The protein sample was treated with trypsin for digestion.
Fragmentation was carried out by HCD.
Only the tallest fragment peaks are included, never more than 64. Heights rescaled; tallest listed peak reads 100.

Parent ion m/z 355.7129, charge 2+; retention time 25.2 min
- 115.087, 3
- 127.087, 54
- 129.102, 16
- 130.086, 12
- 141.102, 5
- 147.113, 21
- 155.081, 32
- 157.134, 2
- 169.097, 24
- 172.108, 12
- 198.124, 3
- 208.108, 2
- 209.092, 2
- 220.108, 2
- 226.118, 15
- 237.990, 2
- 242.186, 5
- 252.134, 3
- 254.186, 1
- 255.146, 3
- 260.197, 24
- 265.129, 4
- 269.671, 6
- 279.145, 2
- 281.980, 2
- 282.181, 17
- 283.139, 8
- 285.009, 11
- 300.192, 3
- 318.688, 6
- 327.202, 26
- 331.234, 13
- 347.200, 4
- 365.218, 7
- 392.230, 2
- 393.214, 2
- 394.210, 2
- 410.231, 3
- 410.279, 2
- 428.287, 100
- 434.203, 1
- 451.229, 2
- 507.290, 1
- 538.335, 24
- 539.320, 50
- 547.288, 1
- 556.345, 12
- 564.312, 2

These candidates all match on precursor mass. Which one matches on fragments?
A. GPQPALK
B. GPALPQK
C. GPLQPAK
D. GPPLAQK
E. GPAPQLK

Answer: A, GPQPALK. Looking at matched b and y ions, we get 10 for A, 6 for B, 5 for C, 7 for D and 8 for E.

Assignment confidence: very strong, 99%
Ions assigned: a2 = 127.087 | y1-H2O = 129.102 | y1-NH3 = 130.086 | internal PA-CO = 141.102 | y1 = 147.113 | b2 = 155.081 | internal PA = 169.097 | internal PQ-CO = 198.124 | internal PQ = 226.118 | y2-H2O = 242.186 | a3 = 255.146 | y2 = 260.197 | b3-H2O = 265.129 | internal PAL = 282.181 | b3 = 283.139 | y6-NH3 2+ = 318.688 | y6 2+ = 327.202 | y3 = 331.234 | precursor-NH3 2+ = 347.200 | internal PQPA = 394.210 | y4-H2O = 410.279 | y4 = 428.287 | b5-NH3 = 434.203 | b5 = 451.229 | internal PQPAL = 507.290 | y5-NH3 = 539.320 | b6-NH3 = 547.288 | y5 = 556.345 | b6 = 564.312